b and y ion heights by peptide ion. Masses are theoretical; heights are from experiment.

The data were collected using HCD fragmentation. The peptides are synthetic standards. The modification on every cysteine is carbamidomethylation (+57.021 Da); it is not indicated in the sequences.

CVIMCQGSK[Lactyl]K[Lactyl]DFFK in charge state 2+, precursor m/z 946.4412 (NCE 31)
147.113 100 y1
260.106 7 b2
294.181 71 y2
373.190 1 b3
441.250 41 y3
556.277 40 y4
694.829 2 y10²⁺
726.320 14 b11²⁺
756.393 56 y5
760.350 5 y11²⁺
792.320 4 b6
816.892 6 y12²⁺
873.388 20 b13²⁺
1043.541 10 y7
1100.562 56 y8
1228.621 10 y9

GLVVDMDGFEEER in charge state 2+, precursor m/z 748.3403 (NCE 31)
171.113 86 b2
175.119 37 y1
270.181 100 b3
304.162 15 y2
369.250 5 b4
433.204 13 y3
484.277 6 b5
562.247 8 y4
613.753 1 y10²⁺
615.317 1 b6
663.288 1 y11²⁺
709.315 6 y5
719.830 1 y12²⁺
730.344 7 b7
766.337 62 y6
881.364 44 y7
934.434 3 b9
1012.404 39 y8
1063.476 1 b10
1127.431 92 y9
1226.499 48 y10
1325.568 3 y11

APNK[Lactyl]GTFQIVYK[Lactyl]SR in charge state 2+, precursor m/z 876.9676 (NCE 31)
169.097 22 b2
175.119 56 y1
262.151 23 y2
283.140 14 b3
462.267 21 y3
483.256 54 b4
540.278 21 b5
564.806 3 b10²⁺
625.330 73 y4
641.325 10 b6
724.399 57 y5
735.901 5 y11²⁺
746.396 1 b12²⁺
788.394 5 b7
792.923 9 y12²⁺
837.483 32 y6
841.449 26 y13²⁺
916.452 6 b8
965.541 54 y7
1029.536 6 b9
1112.610 40 y8
1128.605 1 b10
1213.658 31 y9
1270.679 100 y10
1291.668 4 b11
1470.795 30 y11
1584.838 17 y12

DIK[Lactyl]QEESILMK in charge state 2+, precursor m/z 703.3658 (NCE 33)
147.113 80 y1
229.118 56 b2
278.153 52 y2
391.237 48 y3
429.234 48 b3
589.310 34 y9²⁺
591.353 30 y5
720.396 31 y6
849.439 100 y7
977.497 80 y8
1177.613 44 y9

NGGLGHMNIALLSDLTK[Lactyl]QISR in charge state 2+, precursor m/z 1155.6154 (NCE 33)
172.072 15 b2
175.119 31 y1
229.093 19 b3
262.151 13 y2
342.177 6 b4
375.235 9 y3
503.294 13 y4
536.258 39 b6
667.298 23 b7
703.410 10 y5
781.341 28 b8
804.457 13 y6
894.425 21 b9
917.541 48 y7
965.462 10 b10
1032.568 14 y8
1078.546 15 b11
1119.600 53 y9
1191.630 7 b12
1232.684 48 y10
1345.769 50 y11
1416.806 100 y12
1529.890 34 y13
1643.933 57 y14
1774.973 33 y15

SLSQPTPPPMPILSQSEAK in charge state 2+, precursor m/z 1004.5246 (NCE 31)
147.113 8 y1
201.123 47 b2
218.150 3 y2
288.155 6 b3
416.214 26 b4
434.225 6 y4
486.772 1 y9²⁺
513.267 9 b5
614.314 18 b6
649.345 29 y12²⁺
697.871 100 y13²⁺
711.367 2 b7
748.395 1 y14²⁺
762.399 4 y7
796.921 3 y15²⁺
905.473 1 b9
972.536 21 y9
1036.513 2 b10
1103.577 4 y10
1200.629 11 y11
1246.650 1 b12
1297.682 25 y12
1394.735 82 y13
1495.782 1 y14
1574.825 2 b15
1592.835 23 y15

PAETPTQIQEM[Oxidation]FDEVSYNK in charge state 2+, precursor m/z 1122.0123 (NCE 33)
147.113 18 y1
169.097 92 b2
261.156 66 y2
298.140 100 b3
399.187 71 b4
424.219 32 y3
496.240 16 b5
511.251 77 y4
610.320 18 y5
725.346 16 b7
739.362 15 y6
838.430 23 b8
854.389 21 y7

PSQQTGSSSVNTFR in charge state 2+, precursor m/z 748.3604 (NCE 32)
175.119 20 y1
185.092 17 b2
313.151 29 b3
322.187 8 y2
423.235 15 y3
441.209 33 b4
528.259 5 y10²⁺
537.278 17 y4
542.257 9 b5
599.278 4 b6
636.346 12 y5
686.310 1 b7
723.378 20 y6
773.342 1 b8
810.410 34 y7
897.442 27 y8
954.464 100 y9
959.443 2 b10
1055.512 90 y10
1073.486 1 b11
1183.570 63 y11
1311.629 8 y12
1321.602 1 b13
1398.661 5 y13

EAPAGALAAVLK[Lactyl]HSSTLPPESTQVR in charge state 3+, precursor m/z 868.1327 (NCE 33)
175.119 7 y1
201.087 4 b2
274.187 1 y2
298.140 3 b3
369.177 3 b4
402.246 1 y3
408.714 7 y7²⁺
426.198 2 b5
457.241 30 y8²⁺
497.235 3 b6
503.294 1 y4
513.783 1 y9²⁺
564.306 1 y10²⁺
590.326 7 y5
610.320 2 b7
681.357 2 b8
719.368 3 y6
719.868 3 y13²⁺
738.396 1 b15²⁺
752.394 1 b9
816.421 19 y7
819.926 3 y14²⁺
851.462 2 b10
876.468 3 y15²⁺
913.474 100 y8
926.002 2 y16²⁺
961.521 6 y17²⁺
997.039 7 y18²⁺
1026.558 8 y9
1053.581 6 y19²⁺
1089.100 2 y20²⁺
1117.611 6 y21²⁺
1127.605 8 y10
1153.129 4 y22²⁺
1201.656 3 y23²⁺
1214.638 9 y11
1214.640 9 b24²⁺
1301.670 16 y12
1438.729 12 y13
1638.845 4 y14
1689.917 1 b17
1751.929 2 y15